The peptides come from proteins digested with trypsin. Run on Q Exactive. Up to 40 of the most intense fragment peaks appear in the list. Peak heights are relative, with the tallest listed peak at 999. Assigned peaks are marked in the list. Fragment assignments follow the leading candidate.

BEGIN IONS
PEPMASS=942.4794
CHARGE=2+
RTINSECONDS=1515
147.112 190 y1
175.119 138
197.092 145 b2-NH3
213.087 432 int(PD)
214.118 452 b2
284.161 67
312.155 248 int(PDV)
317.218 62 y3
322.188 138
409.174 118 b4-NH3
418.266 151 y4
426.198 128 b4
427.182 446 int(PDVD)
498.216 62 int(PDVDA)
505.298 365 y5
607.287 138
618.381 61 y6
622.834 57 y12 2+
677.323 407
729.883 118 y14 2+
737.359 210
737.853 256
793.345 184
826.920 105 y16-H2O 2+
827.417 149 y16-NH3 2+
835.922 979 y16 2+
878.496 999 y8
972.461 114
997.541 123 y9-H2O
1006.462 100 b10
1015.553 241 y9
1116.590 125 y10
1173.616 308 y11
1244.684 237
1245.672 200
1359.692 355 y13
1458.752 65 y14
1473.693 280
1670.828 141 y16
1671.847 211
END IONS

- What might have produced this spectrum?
  VNPDVDAGTHPYISTGLK, 0.99

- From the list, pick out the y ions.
  y1, y3, y4, y5, y6, y8, y9, y10, y11, y12, y13, y14 and y16.